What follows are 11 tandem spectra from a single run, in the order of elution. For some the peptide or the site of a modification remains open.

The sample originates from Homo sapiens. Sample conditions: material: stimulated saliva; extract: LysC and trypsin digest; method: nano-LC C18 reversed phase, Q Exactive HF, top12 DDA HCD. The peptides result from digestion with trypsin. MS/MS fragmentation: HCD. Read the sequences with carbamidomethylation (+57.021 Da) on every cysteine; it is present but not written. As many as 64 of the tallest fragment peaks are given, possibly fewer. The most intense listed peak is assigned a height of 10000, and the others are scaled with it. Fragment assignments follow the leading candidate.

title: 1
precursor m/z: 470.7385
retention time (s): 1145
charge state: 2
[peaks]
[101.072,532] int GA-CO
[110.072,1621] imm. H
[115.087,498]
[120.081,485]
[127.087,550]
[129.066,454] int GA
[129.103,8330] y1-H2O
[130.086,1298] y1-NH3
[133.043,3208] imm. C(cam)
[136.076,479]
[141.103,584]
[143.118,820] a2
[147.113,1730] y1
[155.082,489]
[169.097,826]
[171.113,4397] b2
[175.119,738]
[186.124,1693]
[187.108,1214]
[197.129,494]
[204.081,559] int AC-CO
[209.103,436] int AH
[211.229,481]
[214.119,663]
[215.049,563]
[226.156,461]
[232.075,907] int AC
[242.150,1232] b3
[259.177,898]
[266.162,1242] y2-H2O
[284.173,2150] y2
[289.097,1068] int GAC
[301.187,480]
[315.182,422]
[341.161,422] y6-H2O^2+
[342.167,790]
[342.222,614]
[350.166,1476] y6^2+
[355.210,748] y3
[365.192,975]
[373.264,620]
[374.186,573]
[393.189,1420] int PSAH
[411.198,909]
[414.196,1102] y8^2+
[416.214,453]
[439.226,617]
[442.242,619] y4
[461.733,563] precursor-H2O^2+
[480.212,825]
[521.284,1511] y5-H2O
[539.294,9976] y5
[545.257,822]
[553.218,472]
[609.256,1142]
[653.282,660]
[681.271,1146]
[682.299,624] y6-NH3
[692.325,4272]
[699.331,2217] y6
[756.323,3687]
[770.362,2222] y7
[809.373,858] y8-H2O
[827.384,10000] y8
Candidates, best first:
  IGACPSAHK (99%)

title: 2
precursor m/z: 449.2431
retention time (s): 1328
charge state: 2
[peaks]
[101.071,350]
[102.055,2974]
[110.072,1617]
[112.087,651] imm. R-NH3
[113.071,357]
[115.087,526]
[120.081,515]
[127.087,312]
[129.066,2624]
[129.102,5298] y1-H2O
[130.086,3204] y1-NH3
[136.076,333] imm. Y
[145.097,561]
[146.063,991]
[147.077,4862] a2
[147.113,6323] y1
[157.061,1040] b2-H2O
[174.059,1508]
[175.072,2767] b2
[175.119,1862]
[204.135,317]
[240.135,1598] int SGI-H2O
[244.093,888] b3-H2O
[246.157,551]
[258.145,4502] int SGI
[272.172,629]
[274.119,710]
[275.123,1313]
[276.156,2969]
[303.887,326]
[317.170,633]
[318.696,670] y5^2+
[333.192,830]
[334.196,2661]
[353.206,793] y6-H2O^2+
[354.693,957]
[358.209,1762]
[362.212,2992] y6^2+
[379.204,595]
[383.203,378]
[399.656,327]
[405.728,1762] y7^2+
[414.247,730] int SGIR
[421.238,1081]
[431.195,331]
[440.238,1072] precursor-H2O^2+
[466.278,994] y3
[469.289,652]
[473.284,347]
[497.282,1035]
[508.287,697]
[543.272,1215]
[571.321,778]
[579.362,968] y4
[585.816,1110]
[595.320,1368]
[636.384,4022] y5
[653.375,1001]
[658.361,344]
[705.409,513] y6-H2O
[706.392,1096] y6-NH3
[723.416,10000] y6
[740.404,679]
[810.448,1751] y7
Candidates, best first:
  SSSGIRYK (99%)

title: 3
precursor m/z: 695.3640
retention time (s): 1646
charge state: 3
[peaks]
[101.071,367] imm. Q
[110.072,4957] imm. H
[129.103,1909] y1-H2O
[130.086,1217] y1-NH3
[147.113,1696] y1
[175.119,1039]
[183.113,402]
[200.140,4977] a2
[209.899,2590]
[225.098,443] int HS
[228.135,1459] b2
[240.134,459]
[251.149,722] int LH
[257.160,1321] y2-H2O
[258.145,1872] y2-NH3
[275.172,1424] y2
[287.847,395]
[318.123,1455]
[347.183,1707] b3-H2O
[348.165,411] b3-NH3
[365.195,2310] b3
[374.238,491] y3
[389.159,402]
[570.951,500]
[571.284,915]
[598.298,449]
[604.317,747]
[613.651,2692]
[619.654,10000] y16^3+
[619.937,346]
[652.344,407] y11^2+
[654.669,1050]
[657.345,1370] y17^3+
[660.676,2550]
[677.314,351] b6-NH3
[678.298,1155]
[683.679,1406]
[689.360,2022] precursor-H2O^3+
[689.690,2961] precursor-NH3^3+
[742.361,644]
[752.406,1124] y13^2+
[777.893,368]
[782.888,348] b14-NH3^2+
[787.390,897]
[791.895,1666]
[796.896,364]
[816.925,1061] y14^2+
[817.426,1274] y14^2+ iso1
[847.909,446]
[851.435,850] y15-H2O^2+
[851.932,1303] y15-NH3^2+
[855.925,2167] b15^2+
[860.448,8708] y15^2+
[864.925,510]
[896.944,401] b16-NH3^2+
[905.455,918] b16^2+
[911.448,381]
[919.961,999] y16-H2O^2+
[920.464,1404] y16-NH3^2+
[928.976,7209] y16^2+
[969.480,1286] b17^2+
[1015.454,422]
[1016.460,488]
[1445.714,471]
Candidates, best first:
  NLHSEISGKRDKSEEVQK (90%)

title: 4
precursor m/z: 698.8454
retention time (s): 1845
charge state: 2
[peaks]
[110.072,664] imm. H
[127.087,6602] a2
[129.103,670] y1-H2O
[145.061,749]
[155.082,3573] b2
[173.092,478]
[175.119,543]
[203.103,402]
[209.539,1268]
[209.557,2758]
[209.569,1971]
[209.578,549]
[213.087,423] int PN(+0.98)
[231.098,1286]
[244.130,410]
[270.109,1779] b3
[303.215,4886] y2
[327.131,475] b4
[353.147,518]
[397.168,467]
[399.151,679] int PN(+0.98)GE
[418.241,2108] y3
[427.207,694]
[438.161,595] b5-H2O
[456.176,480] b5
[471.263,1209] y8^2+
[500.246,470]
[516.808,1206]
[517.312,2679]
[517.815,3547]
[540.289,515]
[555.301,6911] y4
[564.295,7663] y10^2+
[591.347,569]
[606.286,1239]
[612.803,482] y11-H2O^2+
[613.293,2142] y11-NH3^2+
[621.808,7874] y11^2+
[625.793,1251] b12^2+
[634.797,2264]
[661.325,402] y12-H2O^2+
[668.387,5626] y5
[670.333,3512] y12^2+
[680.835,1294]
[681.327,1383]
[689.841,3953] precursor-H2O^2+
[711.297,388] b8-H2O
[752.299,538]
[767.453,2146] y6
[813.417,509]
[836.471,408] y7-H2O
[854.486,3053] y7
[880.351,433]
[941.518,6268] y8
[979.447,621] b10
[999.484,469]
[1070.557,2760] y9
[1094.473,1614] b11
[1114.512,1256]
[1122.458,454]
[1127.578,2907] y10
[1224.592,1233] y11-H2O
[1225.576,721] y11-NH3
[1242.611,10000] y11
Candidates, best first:
  GPN(+0.98)GESSVIHDRK (99%)

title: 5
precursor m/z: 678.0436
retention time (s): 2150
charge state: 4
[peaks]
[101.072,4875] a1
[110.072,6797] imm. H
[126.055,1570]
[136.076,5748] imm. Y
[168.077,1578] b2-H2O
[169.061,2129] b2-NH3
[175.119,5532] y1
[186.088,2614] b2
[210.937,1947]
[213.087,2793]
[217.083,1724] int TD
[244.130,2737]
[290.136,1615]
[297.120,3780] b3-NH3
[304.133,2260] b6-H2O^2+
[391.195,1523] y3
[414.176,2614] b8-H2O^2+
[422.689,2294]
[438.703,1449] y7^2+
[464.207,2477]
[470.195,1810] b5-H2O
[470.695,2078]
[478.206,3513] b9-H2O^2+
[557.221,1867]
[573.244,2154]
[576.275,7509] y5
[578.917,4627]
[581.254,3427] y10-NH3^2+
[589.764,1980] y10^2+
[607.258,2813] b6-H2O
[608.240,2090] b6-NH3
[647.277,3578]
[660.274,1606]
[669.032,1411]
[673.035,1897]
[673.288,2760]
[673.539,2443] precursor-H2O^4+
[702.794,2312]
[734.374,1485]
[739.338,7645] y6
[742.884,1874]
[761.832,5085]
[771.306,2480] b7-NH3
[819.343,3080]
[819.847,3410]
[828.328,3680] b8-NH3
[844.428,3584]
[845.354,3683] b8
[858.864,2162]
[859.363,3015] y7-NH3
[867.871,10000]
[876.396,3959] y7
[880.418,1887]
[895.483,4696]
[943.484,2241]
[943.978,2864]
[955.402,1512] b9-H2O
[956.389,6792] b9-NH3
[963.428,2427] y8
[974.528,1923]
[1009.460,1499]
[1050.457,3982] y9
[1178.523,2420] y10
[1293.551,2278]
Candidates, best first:
  QGQSSHYGQTDRQ(+0.98)GQSSHYGQTDR (40%)
  QGQSSHYGQTDRQGQSSHYGQTDR isolated at M+1 (35%)
  QGQSSHYGQTDRQGQ(+0.98)SSHYGQTDR (5%)
  QGQSSHYGQ(+0.98)TDRQGQSSHYGQTDR (5%)

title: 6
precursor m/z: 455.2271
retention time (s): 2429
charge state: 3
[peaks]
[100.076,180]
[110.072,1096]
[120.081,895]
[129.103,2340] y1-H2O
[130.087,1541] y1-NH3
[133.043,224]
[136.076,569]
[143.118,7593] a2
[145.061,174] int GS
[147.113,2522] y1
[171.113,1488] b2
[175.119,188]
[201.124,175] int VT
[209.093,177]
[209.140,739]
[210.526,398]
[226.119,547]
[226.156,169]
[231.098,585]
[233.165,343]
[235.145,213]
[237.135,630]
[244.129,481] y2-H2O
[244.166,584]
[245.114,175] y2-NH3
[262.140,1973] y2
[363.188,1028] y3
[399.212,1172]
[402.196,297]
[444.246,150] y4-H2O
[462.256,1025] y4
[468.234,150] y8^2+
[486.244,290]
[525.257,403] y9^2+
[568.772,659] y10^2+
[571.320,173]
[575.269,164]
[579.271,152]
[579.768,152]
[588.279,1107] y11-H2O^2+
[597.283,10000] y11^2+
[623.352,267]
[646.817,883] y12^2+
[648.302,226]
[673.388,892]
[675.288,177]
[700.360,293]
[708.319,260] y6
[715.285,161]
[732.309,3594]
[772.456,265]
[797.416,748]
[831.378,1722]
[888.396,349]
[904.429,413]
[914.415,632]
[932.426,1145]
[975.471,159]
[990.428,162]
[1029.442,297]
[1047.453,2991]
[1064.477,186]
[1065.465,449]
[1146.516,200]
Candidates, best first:
  AVGSNARMDVTDK (99%)

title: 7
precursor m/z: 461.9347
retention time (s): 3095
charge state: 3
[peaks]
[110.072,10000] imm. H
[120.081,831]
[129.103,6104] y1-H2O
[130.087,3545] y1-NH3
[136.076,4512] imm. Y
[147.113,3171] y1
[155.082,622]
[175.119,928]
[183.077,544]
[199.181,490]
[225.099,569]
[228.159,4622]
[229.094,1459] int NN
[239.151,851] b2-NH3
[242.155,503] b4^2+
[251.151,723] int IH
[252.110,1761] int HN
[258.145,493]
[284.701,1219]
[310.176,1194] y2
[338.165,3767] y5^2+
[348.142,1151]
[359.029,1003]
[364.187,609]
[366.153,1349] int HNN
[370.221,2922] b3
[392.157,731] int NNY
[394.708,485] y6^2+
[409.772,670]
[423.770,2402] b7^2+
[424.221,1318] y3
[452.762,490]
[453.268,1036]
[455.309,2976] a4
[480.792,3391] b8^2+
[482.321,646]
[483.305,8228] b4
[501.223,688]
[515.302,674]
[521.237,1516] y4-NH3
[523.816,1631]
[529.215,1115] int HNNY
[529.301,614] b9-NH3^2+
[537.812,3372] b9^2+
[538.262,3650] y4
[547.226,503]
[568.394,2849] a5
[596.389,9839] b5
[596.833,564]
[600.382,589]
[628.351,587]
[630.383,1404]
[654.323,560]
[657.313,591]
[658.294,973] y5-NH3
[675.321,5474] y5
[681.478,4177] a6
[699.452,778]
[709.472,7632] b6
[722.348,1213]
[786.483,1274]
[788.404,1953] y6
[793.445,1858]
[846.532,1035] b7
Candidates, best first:
  VRNILIHNNYK (99%)

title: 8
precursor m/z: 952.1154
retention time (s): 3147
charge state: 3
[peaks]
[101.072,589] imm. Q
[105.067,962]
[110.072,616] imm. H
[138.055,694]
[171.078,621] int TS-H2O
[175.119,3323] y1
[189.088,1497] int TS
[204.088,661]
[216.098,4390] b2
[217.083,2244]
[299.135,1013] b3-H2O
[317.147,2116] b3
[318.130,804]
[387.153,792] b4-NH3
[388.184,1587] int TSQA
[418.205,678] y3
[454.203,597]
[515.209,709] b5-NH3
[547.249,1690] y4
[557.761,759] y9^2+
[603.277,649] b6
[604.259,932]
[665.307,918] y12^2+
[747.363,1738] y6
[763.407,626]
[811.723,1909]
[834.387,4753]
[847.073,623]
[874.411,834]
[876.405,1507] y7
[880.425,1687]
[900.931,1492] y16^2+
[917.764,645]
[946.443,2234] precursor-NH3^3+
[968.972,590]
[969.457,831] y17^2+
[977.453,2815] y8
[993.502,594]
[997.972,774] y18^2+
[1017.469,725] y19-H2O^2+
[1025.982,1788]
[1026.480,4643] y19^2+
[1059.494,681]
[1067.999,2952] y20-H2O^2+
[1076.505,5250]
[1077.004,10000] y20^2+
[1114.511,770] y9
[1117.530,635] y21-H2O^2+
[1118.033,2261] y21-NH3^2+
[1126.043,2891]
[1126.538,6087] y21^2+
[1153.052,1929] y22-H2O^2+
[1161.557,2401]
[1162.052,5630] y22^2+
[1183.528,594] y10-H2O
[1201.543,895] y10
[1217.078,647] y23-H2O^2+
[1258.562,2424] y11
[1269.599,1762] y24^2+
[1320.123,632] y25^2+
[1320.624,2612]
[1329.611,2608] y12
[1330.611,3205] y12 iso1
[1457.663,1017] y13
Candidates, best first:
  SQTSQAVTGGHTQ(+0.98)IQAGSHTETVEQDR (80%)
  SQTSQAVTGGHTQIQ(+0.98)AGSHTETVEQDR (10%)

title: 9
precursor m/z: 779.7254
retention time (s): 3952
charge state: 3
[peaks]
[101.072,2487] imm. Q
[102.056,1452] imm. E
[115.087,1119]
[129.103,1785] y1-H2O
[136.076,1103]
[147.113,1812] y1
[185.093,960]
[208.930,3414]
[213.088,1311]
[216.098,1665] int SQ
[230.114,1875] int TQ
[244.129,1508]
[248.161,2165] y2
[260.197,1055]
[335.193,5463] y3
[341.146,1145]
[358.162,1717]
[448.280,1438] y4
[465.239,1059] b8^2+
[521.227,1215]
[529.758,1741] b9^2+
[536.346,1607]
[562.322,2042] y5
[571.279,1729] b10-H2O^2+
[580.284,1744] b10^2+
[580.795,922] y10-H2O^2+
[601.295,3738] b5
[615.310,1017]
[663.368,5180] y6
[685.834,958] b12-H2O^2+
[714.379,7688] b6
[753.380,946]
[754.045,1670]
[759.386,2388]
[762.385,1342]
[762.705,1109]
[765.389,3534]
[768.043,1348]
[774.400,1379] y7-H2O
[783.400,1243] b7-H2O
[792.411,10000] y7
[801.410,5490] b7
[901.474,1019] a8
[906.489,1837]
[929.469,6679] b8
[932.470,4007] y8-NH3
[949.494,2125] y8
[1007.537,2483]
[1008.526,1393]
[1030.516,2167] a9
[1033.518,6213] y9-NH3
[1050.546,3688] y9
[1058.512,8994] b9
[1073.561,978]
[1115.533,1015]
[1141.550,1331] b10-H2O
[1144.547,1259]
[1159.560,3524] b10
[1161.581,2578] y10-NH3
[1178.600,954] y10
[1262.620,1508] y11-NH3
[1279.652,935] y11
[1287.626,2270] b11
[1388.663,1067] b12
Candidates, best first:
  VSREELSQETQTR(+0.98)ETNLSTK (99%)

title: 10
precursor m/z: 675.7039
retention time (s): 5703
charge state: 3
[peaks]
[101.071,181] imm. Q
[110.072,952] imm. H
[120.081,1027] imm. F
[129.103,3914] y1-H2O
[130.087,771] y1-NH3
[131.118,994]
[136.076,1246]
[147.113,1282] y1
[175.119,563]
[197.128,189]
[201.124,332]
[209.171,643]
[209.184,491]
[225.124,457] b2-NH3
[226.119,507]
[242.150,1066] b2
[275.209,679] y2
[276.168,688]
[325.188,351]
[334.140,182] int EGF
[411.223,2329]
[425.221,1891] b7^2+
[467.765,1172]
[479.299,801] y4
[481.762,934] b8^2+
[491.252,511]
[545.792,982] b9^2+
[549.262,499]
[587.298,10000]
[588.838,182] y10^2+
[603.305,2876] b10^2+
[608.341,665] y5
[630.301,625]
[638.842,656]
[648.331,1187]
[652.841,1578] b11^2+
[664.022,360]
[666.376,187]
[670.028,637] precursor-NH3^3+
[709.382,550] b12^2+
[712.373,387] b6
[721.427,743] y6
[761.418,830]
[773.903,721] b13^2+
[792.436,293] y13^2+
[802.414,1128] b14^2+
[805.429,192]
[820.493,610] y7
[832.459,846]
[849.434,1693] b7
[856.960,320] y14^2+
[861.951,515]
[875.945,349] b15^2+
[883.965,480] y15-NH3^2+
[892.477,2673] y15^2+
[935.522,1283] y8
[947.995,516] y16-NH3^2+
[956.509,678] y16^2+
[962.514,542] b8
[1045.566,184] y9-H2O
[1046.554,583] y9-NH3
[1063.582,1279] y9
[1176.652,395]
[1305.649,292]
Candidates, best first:
  LQAERNHLQDVLEGFKK (99%)

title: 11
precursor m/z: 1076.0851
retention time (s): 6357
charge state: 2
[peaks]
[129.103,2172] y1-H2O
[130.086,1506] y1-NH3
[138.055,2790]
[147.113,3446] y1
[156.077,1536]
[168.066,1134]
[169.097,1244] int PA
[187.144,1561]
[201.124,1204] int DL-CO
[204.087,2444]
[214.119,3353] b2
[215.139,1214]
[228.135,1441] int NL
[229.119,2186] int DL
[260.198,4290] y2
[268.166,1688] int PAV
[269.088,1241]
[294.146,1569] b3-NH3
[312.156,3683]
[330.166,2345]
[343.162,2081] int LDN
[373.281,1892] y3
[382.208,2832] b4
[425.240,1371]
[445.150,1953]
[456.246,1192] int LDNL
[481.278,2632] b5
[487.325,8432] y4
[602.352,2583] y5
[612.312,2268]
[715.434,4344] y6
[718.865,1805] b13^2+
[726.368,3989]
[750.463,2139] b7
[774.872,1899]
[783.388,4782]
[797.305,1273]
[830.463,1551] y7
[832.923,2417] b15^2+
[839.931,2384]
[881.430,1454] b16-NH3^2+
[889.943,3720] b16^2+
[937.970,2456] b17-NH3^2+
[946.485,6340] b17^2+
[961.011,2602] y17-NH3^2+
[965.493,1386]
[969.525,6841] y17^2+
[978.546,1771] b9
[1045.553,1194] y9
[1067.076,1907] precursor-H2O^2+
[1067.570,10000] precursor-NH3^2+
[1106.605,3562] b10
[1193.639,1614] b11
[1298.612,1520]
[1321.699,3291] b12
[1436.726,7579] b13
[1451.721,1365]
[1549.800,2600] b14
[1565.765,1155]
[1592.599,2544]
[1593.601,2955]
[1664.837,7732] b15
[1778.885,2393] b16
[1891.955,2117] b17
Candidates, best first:
  VNPAVIRNNQSQDLDNLIK (99%)